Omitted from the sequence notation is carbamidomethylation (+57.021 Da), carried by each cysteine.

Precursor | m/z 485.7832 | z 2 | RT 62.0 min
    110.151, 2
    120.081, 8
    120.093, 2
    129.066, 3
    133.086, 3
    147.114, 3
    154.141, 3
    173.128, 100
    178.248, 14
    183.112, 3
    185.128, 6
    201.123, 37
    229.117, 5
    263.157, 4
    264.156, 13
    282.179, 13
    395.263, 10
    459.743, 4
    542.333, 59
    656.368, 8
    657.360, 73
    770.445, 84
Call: SLLDFLPR(+10.01)
ID confidence: 99%
Modifications: a heavy SILAC label on R8; Chemical formula: C39[13C]6H73N7[15N]4O12; Precursor mass error: -0.5 ppm; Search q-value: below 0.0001; Organism: Homo sapiens
Fragment assignments: 120.08 Imm-F, 173.13 a2, 183.11 b2-H2O, 185.13 y1, 201.12 b2, 229.12 LD internal, 263.16 y4-NH3²⁺, 282.18 y2, 395.26 y3, 542.33 y4, 657.36 y5, 770.45 y6

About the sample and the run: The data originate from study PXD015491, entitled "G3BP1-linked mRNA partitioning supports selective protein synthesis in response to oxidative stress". The sample derives from Homo sapiens. The peptides come from proteins digested with trypsin. Spectra were recorded on Orbitrap Fusion Lumos using HCD fragmentation.